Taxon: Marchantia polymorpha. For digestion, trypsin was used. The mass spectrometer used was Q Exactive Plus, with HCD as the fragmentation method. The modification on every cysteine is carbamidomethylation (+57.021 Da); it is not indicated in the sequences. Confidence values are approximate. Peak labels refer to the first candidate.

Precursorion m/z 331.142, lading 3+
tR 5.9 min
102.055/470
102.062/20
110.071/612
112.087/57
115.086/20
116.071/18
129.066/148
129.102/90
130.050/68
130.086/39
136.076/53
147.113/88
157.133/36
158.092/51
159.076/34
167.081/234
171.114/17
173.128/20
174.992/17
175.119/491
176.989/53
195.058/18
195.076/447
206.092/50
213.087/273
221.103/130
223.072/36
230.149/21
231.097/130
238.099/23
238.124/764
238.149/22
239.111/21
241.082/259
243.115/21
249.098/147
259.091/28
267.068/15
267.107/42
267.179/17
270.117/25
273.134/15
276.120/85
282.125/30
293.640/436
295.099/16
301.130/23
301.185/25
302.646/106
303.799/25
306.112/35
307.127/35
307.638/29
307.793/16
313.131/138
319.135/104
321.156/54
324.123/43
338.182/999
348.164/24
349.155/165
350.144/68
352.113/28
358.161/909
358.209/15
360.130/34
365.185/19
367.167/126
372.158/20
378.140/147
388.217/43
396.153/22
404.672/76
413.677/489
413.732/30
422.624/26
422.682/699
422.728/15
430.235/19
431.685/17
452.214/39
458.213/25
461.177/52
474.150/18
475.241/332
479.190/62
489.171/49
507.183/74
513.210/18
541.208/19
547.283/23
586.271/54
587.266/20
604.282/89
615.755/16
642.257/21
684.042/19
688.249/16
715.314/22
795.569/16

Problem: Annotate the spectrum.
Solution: 102.06 [a1], 110.07 [imm. H], 112.09 [imm. R-NH3], 136.08 [imm. Y], 158.09 [y1-NH3], 175.12 [y1], 231.10 [a2], 238.12 [y3^2], 241.08 [b2-H2O], 249.10 [EH-H2O internal], 259.09 [b2], 267.11 [EH internal], 273.13 [HY-CO internal], 293.64 [y4-H2O^2], 301.13 [HY internal], 302.65 [y4^2], 321.16 [y2-NH3], 338.18 [y2], 358.16 [y5-H2O^2], 367.17 [y5^2], 378.14 [EEH-H2O internal], 396.15 [EEH internal], 422.68 [y6-H2O^2], 431.69 [y6^2], 458.21 [y3-NH3], 475.24 [y3], 586.27 [y4-H2O], 604.28 [y4], 715.31 [y5-H2O]

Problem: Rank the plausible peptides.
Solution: EEEEHYR (high, 99%)

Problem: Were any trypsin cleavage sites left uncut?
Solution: Zero missed sites.

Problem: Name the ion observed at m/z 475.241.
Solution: m/z 475.241 corresponds to y3, i.e. the last 3 residues (HYR), charge 1+.

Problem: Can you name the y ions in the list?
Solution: y1, y2, y3, y4, y5 and y6.

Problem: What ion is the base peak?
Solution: Peak m/z 338.182 -> y2: the last 2 residues (YR), charge 1+.